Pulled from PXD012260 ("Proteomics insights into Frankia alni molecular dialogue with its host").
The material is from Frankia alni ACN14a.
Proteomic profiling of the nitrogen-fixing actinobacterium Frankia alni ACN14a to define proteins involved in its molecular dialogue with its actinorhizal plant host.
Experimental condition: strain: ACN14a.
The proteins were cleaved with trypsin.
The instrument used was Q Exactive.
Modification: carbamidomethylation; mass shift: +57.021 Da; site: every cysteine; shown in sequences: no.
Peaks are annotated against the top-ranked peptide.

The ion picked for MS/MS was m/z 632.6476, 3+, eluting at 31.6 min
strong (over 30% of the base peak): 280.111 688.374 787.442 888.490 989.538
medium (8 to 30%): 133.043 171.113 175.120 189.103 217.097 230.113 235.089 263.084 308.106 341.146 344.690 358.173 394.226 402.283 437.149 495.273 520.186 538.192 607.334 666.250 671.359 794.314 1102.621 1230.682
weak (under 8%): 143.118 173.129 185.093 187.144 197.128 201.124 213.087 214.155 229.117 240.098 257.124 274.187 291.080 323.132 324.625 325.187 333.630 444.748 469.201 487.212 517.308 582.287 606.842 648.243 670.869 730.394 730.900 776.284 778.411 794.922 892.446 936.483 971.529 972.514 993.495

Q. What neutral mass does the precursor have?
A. That works out to 1894.921 Da: (m/z − 1.00728) × 3.

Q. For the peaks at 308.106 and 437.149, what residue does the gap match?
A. Difference 129.043, in line with glutamate (E) (residue mass 129.043).

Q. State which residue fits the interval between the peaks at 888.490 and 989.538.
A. Observed difference: 101.048. Matching residue: threonine (T). Residue mass: 101.048.

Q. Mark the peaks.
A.
ion	m/z
y1	175.120
y2	274.187
y3	402.283
y4	517.308
y6	688.374
y6^2	344.690
y7	787.442
y7^2	394.226
y8	888.490
y8^2	444.748
y9	989.538
y9^2	495.273
y10	1102.621
y11	1230.682
y13^2	730.394
y14^2	794.922
b2	308.106
b3	437.149
b4	538.192
b5	666.250
b6	794.314
y9-H2O	971.529
y9-NH3	972.514
y11-H2O^2	606.842
y11-NH3^2	607.334
y12-H2O^2	670.869
b4-H2O	520.186
b5-H2O	648.243
a1	133.043
a2	280.111
int. TV-CO	173.129
int. TV	201.124
int. TQ	230.113
int. QQ	257.124
int. TQQ	358.173
int. ETQQ	487.212
y13^2 13C	730.900

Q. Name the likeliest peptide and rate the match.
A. CFETQQITTVGNDKVR
Est. probability: 99%
Alternative assignments: none

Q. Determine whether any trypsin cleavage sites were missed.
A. Cleavage did not occur after K14; the total is 1.

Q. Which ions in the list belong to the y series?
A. y1, y2, y3, y4, y6, y7, y8, y9, y10, y11, y13 and y14.

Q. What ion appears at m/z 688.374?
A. For m/z 688.374, the assignment is y6: the last 6 residues (GNDKVR), charge 1+.

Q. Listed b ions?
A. b2, b3, b4, b5 and b6.